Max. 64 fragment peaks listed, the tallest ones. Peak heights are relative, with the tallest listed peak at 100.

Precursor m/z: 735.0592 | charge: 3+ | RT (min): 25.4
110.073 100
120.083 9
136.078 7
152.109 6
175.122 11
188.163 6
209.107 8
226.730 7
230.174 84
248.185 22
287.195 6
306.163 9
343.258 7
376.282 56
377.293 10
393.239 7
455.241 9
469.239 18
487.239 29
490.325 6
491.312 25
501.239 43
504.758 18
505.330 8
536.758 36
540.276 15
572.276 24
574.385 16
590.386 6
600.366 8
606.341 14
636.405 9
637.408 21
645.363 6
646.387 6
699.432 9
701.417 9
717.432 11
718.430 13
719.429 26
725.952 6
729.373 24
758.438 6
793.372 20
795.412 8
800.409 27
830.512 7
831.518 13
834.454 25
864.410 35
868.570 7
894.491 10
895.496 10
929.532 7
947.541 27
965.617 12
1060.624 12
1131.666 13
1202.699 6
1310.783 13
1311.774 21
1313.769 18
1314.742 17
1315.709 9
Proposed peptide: (tmt)-ATM(ox)EDAHAAILDLDDK(tmt) (99%)
Formula: C88[13C]8H157N21[15N]2O33S | Monoisotopic mass: 2202.1244 Da | Share of listed intensity explained: 57% | Bond coverage: 11 of 15 | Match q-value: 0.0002
Labelled peaks:
mz,ion
110.073,imm. H
209.107,int. AH
230.174,whole tag
376.282,y1+
491.312,y2+
501.239,b7++
536.758,b8++
572.276,b9++
606.341,y3+
701.417,y4-H2O+
719.429,y4+
729.373,b5-CH4SO+
793.372,b5+
800.409,b6-CH4SO+
834.454,y5+
864.410,b6+
929.532,y6-H2O+
947.541,y6+
1060.624,y7+
1131.666,y8+
1202.699,y9+

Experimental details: Material from Arabidopsis thaliana was analysed. Sample details: material: whole seedlings. Proteins were digested with trypsin. Fragmentation was carried out by HCD, with Q Exactive as the instrument.